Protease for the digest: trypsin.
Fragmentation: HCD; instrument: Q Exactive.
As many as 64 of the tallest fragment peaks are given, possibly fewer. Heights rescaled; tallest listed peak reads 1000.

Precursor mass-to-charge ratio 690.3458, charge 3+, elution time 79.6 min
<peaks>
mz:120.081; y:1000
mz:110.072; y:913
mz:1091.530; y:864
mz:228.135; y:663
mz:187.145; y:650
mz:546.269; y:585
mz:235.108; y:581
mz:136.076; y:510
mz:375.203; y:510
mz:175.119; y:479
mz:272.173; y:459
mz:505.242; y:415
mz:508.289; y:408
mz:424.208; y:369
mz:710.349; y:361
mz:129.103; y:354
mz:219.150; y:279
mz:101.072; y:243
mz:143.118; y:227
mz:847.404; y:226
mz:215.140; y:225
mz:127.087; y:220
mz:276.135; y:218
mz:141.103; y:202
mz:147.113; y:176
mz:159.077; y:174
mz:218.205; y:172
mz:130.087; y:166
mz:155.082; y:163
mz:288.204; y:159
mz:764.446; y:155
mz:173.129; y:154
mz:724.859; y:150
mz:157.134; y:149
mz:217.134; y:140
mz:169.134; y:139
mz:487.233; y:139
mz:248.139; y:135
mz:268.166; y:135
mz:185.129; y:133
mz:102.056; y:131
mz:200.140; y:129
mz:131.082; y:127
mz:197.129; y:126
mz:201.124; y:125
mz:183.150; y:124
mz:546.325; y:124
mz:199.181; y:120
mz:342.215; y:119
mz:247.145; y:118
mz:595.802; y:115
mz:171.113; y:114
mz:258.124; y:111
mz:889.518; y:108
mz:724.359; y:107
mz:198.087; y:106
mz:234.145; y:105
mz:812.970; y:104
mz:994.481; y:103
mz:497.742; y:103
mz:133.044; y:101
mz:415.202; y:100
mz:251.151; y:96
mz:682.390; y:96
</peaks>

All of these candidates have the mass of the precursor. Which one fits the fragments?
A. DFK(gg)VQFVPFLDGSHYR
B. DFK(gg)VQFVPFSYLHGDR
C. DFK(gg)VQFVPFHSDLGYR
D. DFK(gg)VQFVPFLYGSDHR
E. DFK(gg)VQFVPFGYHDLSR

(C)
Number of matched b and y ions: 9 for A, 9 for B, 11 for C, 9 for D and 9 for E.

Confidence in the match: confident, 99%
What each peak is: y1 = 175.119 | y4 = 508.289 | y6 = 710.349 | y7 = 847.404 | y7(2+) = 424.208 | y8 = 994.481 | y8(2+) = 497.742 | y9 = 1091.530 | y9(2+) = 546.269 | y10(2+) = 595.802 | b3 = 505.242 | y7-H2O(2+) = 415.202 | y12-H2O(2+) = 724.359 | y12-NH3(2+) = 724.859 | b3-H2O = 487.233 | a2 = 235.108 | internal LG-CO = 143.118 | internal VP-CO = 169.134 | internal LG = 171.113 | internal VP = 197.129 | internal VQ-CO = 200.140 | internal FV-CO = 219.150 | internal VQ = 228.135 | internal FV = 247.145 | internal QF-CO = 248.139 | internal QF = 276.135 | internal K(gg)V = 342.215 | internal VQF = 375.203 | imm(Q) = 101.072 | imm(H) = 110.072 | imm(F) = 120.081 | imm(Y) = 136.076